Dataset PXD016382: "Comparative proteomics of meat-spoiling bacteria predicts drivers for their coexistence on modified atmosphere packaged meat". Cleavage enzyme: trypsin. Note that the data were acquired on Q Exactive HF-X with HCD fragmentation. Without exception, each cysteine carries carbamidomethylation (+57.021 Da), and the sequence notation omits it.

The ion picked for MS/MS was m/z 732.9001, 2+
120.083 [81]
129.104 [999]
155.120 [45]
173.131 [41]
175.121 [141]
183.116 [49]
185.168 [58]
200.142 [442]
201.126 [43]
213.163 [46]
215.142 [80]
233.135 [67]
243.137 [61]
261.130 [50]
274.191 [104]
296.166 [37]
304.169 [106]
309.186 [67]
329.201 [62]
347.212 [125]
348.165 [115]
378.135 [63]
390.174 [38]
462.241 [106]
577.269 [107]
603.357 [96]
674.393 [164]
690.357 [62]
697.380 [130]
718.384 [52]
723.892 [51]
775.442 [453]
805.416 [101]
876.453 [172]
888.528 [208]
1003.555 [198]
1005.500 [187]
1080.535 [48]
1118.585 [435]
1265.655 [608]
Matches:
1) AKFDDITASLVER: 0.99
PTMs: none
Calculated monoisotopic mass: 1463.7620 Da
Precursor error: +16.1 ppm
Bonds covered: 10 of 12
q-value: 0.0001
From protein: Chaperone protein DnaK (dnaK, A0A1D2KP24)
Observed mass: 1463.786 Da
Assigned peaks:
y1	175.121
y2	304.169
y5	603.357
y6	674.393
y7	775.442
y8	888.528
y9	1003.555
y10	1118.585
y11	1265.655
y12^2	697.380
b2	200.142
b3	347.212
b4	462.241
b5	577.269
b6	690.357
b2-NH3	183.116
b3-H2O	329.201
precursor-H2O^2	723.892
int. LV-CO	185.168
int. LV	213.163
int. IT	215.142
int. FDD	378.135
imm. F	120.083
Looks chimeric with: SLM[Oxidation]IEASSIEDVR, charge 2, m/z 733.38; its peaks: b2 201.126, y2 274.191, b3 348.165, y6 718.384, y7 805.416, y8 876.453, y9 1005.500